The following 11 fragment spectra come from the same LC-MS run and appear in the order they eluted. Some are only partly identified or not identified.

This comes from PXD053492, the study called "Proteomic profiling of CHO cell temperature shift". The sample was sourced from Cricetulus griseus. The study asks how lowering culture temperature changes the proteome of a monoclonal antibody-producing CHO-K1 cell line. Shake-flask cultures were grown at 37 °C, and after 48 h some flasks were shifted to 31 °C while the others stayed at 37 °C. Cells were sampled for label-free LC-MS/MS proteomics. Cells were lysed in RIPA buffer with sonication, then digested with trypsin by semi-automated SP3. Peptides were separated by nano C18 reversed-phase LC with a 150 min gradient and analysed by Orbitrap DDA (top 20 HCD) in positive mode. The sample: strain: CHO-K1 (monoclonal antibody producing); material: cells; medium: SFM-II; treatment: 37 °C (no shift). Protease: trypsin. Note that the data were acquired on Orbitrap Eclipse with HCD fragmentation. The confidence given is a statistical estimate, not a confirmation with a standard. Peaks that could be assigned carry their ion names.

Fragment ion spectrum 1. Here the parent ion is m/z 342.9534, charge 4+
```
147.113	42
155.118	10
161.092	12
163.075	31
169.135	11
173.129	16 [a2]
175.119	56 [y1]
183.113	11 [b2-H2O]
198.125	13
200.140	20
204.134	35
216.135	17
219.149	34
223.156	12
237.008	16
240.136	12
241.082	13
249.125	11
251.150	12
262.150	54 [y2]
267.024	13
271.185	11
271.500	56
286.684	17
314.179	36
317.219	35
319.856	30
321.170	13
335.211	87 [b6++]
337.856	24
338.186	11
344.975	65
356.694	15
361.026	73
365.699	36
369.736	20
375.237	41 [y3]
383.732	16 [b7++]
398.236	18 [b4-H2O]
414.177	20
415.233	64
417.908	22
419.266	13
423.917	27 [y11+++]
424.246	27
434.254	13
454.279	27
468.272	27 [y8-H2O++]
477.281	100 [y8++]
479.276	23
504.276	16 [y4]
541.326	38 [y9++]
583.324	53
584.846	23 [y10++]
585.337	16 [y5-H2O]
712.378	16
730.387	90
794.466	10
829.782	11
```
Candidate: VTSKPRPVELSR [almost certain, 99%]
Modified residues: none
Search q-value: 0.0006
Organism: Cricetulus griseus
Precursor neutral mass: 1367.784 Da
Order taken from the database: P5-R6
Looks chimeric with: AKVFEHIGK (3+, m/z 343.53): 147.11 (y1); 200.14 (b2); 204.13 (y2); 317.22 (y3); 454.28 (y4); 583.32 (y5); 712.38 (b6); 730.39 (y6)

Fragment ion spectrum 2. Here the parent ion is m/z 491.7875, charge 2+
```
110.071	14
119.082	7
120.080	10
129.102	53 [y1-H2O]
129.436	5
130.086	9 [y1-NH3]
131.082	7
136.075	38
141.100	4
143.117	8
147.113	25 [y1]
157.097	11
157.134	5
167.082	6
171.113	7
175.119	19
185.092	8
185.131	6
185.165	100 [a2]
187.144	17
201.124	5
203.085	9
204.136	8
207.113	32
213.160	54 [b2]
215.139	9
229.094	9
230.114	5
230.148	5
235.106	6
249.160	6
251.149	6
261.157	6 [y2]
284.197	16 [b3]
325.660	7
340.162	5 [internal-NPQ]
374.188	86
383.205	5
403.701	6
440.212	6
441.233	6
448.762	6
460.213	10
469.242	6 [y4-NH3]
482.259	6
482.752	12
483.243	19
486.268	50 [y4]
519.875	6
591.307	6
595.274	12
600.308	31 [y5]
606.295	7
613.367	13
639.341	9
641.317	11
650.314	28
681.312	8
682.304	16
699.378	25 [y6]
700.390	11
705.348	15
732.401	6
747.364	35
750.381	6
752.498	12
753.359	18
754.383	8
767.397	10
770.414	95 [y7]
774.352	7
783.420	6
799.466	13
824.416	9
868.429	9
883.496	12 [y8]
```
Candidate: VLAVNPQNK [almost certain, 99%]
Modified residues: none
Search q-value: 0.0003
Precursor neutral mass: 981.560 Da
Order taken from the database: P6-Q7

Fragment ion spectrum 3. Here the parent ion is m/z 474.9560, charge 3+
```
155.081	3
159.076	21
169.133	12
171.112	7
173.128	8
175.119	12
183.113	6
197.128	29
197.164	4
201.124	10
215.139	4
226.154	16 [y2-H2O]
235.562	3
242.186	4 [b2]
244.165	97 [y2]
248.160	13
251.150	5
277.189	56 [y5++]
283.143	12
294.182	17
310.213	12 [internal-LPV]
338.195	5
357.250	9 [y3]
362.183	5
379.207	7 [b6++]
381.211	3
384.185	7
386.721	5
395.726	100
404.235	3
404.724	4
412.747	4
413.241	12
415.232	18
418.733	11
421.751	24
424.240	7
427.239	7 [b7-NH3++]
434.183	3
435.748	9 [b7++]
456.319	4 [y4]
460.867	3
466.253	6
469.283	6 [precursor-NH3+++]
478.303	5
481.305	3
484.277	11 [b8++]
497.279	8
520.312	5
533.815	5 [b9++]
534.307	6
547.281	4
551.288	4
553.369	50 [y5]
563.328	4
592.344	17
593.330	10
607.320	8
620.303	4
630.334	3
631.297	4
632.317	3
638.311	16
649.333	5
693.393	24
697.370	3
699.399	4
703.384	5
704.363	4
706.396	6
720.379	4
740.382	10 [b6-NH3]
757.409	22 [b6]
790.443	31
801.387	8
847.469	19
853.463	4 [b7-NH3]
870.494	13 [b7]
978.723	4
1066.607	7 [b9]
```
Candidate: KLKEEELPVIPK [almost certain, 99%]
Modified residues: none
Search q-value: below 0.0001
Organism: Cricetulus griseus
Precursor neutral mass: 1421.846 Da
Order taken from the database: K1-L2, K3-E6, P11-K12

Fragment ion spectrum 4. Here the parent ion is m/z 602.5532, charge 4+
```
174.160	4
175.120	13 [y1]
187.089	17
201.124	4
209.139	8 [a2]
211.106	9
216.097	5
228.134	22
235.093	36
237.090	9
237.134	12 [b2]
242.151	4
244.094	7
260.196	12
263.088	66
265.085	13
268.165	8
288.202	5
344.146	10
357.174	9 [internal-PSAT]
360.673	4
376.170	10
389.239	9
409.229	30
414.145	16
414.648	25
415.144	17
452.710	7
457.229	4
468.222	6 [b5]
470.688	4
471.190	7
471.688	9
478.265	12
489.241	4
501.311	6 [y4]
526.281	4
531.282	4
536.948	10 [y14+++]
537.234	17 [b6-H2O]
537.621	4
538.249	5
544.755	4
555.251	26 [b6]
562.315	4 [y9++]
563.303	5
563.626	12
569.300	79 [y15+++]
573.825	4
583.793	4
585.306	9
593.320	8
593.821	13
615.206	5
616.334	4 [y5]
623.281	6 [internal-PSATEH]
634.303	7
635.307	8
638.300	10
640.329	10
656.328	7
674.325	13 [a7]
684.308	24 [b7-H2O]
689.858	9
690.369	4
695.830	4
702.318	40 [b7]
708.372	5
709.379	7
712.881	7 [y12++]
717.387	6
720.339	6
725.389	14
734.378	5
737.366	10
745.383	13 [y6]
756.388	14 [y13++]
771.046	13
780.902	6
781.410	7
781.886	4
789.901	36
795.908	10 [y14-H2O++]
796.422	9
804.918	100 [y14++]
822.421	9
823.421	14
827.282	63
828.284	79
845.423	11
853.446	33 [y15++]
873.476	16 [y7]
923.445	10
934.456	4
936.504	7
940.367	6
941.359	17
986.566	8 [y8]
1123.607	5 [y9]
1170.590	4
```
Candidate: HVSSGSFPPSATEHIKEDLNVR [almost certain, 99%]
Modified residues: none
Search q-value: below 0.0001
Precursor neutral mass: 2406.184 Da
Order taken from the database: H1-V2, S3-G5, A11-E13, L19-V21

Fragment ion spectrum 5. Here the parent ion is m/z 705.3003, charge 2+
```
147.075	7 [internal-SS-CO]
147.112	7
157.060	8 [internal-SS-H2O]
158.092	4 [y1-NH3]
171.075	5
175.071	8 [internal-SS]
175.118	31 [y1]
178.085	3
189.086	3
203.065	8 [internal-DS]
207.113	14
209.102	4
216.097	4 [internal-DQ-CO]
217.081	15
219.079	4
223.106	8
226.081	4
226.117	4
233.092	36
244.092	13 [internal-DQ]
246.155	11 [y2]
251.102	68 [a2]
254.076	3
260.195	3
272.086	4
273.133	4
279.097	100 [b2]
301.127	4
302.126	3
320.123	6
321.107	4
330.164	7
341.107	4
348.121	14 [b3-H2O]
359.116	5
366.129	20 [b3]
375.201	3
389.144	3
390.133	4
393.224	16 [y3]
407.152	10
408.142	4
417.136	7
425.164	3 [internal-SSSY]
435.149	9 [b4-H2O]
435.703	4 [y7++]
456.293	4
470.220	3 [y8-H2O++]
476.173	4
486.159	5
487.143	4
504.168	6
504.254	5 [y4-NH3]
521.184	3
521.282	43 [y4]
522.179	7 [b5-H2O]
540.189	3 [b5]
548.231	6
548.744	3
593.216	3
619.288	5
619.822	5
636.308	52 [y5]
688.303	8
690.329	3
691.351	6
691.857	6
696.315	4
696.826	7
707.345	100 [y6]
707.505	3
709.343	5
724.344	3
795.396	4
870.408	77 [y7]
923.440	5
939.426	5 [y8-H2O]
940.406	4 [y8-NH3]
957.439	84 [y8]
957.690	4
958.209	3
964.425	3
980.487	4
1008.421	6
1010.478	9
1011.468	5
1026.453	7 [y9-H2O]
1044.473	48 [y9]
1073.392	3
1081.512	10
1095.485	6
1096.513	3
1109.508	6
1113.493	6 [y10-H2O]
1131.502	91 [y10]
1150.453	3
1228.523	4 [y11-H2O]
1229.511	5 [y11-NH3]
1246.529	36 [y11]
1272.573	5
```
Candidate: YDSSSYADQFAR [almost certain, 99%]
Modified residues: none
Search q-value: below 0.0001
Precursor neutral mass: 1408.586 Da
Order taken from the database: none

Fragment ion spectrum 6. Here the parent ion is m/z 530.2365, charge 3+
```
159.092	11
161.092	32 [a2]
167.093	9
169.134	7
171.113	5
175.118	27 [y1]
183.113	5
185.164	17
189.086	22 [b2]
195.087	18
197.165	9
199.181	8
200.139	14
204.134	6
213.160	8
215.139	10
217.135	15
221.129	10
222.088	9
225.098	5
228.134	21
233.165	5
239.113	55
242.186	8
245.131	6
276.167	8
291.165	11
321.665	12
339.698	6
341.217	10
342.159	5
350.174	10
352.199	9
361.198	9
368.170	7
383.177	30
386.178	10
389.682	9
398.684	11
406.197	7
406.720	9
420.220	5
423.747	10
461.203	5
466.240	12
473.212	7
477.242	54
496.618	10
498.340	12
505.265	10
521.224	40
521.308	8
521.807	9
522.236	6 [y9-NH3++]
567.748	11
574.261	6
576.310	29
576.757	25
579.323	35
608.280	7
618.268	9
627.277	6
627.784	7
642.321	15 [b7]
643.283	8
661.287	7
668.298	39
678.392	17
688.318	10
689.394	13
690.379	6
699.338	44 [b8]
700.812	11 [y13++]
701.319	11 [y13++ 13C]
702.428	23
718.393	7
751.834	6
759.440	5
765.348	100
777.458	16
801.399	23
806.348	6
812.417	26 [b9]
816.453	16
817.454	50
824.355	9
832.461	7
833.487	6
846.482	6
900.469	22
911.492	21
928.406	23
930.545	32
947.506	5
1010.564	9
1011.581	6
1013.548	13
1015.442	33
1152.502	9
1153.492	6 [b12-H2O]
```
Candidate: TSGPGELGLEDDENR [less likely, 35%]
Precursor neutral mass: 1587.688 Da
Looks chimeric with: KLDGFPLLR (2+, m/z 529.82): 242.19 (b2); 498.34 (y4); 702.43 (y6); 817.45 (y7); 930.55 (y8)

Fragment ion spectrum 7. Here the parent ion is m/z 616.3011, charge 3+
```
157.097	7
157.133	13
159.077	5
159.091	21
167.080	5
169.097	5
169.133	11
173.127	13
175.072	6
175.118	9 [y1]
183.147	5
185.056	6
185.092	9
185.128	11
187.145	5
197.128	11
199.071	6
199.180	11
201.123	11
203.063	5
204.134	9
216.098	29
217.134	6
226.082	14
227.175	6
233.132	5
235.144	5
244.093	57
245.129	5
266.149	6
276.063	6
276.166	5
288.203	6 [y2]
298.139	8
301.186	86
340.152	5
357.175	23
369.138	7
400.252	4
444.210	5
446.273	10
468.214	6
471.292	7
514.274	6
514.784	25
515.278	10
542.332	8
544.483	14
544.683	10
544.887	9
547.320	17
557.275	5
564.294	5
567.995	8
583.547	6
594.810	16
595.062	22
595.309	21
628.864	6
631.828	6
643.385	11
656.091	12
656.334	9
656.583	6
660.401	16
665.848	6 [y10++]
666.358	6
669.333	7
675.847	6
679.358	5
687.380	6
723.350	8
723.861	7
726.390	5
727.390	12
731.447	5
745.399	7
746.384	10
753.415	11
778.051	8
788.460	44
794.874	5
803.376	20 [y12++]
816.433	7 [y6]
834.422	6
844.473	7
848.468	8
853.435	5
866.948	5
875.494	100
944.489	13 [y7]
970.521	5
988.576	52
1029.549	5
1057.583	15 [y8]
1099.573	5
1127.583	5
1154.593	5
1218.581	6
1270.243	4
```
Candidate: AAVC(cam)DC(cam)ILQEHVYLR [highly likely, 90%]
Modified residues: carbamidomethylation on C4 and carbamidomethylation on C6
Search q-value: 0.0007
Precursor neutral mass: 1845.881 Da
Order taken from the database: A1-V3, C4-D5, C6-I7, E10-Y13

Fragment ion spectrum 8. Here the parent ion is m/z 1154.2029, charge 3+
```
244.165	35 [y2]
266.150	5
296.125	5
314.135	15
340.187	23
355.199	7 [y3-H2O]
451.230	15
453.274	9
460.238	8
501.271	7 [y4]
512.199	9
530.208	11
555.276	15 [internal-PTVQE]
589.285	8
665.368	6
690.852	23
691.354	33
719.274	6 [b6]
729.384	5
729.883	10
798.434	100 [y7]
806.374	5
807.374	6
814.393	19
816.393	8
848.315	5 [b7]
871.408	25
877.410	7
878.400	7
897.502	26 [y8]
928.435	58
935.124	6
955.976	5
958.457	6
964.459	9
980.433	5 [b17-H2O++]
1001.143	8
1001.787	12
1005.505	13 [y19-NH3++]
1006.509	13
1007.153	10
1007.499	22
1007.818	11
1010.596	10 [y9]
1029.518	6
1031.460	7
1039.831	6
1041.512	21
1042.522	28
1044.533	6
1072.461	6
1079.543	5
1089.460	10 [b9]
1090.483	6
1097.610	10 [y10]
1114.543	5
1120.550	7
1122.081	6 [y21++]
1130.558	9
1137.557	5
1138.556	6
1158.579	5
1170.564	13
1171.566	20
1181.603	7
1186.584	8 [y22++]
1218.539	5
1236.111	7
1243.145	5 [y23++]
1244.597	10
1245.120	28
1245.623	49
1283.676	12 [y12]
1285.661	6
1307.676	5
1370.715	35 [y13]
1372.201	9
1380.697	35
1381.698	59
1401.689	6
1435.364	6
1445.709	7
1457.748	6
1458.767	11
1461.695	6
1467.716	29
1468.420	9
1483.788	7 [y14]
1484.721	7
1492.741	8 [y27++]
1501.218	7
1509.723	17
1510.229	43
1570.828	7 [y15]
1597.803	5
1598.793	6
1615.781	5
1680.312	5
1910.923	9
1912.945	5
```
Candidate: SEMENQEQIEESKAQESISEGSLVPTVQEPK [highly likely, 90%]
Modified residues: none
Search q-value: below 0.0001
Precursor neutral mass: 3459.587 Da
Order taken from the database: S1-E4, N5-Q6, E11-E16, E20-G21, P25-V27, Q28-E29, P30-K31

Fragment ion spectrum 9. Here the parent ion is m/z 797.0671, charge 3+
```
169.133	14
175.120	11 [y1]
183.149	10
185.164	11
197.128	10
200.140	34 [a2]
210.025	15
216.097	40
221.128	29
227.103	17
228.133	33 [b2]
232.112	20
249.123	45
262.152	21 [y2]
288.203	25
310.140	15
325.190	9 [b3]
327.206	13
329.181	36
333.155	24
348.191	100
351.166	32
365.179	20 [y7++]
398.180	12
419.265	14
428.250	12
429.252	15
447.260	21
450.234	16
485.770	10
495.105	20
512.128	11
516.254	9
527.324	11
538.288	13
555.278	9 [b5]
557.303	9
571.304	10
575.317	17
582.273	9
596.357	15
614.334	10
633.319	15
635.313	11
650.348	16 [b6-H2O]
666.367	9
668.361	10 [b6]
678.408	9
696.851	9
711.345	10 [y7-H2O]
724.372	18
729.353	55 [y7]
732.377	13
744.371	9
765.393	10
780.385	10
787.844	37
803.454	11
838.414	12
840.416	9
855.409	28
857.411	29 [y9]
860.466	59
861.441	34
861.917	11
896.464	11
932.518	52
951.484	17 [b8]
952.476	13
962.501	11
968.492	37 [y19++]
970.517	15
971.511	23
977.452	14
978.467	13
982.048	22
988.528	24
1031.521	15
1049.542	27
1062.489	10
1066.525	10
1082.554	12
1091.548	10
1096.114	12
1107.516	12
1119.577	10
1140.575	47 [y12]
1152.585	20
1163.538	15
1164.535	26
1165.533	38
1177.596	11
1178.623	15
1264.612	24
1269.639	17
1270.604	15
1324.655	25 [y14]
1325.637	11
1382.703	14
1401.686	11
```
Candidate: NLPETIPWNPSPSVGAPGTPDSR [highly likely, 90%]
Modified residues: none
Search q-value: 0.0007
Precursor neutral mass: 2388.179 Da
Order taken from the database: N1-L2, P7-W8, P10-S11, P12-V14, G15-A16, P17-D21

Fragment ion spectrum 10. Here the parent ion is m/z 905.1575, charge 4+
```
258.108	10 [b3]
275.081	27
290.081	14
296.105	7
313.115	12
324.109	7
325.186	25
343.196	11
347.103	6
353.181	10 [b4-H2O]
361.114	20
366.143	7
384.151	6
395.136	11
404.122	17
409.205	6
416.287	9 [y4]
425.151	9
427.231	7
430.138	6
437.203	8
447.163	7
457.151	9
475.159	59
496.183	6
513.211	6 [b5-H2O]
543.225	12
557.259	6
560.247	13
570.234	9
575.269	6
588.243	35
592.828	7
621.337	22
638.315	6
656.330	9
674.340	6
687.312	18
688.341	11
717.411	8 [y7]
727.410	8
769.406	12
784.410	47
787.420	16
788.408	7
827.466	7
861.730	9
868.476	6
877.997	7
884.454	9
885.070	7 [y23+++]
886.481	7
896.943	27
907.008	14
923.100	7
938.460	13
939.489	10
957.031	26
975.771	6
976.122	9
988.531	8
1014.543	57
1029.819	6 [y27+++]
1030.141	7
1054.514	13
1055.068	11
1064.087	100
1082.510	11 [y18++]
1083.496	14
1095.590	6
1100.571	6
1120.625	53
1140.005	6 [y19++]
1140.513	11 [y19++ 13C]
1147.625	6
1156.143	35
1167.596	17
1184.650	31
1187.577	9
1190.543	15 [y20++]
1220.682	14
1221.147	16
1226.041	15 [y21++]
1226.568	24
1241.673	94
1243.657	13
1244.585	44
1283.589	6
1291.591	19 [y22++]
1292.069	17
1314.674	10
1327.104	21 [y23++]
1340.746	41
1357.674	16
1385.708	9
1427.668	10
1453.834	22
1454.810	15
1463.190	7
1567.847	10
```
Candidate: EAGIC(cam)YASIAMATDYDC(cam)WKEHEEAVSVDGVLK [highly likely, 90%]
Modified residues: carbamidomethylation on C5 and carbamidomethylation on C17
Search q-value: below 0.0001
Organism: Cricetulus griseus
Precursor neutral mass: 3616.601 Da
Order taken from the database: E1-G3, I4-C5, Y6-I9, Y15-V25, S26-D28, G29-K32
Looks chimeric with: GGC(cam)EAIVDTGTSLLVGPVDEVKELQK (3+, m/z 905.46): 275.08 (b3); 404.12 (b4); 475.16 (b5); 588.24 (b6); 687.31 (b7); 988.53 (y8); 1184.65 (y10); 1241.67 (y11); 1340.75 (y12); 1453.83 (y13)

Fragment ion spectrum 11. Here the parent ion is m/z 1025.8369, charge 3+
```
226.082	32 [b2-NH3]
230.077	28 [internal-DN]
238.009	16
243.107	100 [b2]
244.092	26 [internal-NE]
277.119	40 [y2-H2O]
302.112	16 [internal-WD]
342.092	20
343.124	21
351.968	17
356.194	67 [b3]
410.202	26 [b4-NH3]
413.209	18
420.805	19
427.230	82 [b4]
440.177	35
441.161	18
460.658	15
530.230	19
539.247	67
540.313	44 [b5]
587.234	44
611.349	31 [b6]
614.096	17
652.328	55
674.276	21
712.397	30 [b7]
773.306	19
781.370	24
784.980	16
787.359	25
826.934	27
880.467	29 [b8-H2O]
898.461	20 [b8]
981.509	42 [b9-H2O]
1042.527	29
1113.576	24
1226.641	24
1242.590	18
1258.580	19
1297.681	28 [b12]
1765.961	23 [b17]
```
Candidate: NQLALATWTIQGVANALSGDIWDIDNEF [highly likely, 90%]
Modified residues: none
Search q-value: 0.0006
Precursor neutral mass: 3074.489 Da
Order taken from the database: N1-Q2, T9-G12, V13-L17, S18-F28